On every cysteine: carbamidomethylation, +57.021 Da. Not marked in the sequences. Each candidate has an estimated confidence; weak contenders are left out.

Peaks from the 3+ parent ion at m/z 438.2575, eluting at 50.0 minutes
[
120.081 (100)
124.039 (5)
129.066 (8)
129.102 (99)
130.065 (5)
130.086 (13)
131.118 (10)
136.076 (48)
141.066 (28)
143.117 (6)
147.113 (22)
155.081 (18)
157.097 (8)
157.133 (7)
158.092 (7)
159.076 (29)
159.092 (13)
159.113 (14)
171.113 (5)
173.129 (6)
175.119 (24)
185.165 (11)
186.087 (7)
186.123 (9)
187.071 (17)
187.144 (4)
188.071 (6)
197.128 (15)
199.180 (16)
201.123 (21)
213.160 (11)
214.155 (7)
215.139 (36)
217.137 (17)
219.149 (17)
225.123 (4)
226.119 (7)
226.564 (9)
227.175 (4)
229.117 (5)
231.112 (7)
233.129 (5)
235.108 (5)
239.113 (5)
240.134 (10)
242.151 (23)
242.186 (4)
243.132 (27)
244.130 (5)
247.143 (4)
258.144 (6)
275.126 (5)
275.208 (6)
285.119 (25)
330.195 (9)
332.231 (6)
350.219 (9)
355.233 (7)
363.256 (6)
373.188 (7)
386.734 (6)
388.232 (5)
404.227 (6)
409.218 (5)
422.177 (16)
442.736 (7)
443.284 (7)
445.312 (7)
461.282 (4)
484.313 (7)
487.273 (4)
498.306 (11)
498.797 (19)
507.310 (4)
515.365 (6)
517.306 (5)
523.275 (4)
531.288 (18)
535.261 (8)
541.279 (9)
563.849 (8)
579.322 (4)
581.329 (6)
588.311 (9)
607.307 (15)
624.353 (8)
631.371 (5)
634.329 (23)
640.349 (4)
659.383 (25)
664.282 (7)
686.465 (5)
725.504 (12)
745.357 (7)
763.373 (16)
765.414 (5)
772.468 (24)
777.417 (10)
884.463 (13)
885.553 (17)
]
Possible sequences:
1) GELQIIKENLR (very strong, 99%)
Mods: none | Chemical formula: C57H101N17O18 | Error: -0.3 ppm | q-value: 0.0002 | Protein match: N-acetyl-beta-hexosaminidase (Ferpe_0259, H9UA62) | Taxon: Fervidobacterium pennivorans | Precursor neutral mass: 1311.751 Da | Order not shown by the fragments: G1-E2, E8-L10
Fragment matches:
| m/z | ion |
|---|---|
| 175.12 | y1 |
| 531.29 | y4 |
| 659.38 | y5 |
| 330.20 | y5(2+) |
| 772.47 | y6 |
| 386.73 | y6(2+) |
| 885.55 | y7 |
| 443.28 | y7(2+) |
| 507.31 | y8(2+) |
| 563.85 | y9(2+) |
| 187.07 | b2 |
| 158.09 | y1-17 |
| 498.31 | y8-18(2+) |
| 498.80 | y8-17(2+) |
| 159.08 | a2 |

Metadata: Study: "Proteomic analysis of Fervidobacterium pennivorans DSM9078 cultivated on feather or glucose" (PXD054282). The sample was prepared from Fervidobacterium pennivorans DSM 9078. The sample: strain: DSM 9078; genome: CP003260. The digesting enzyme was trypsin. Spectra from Orbitrap Exploris 480.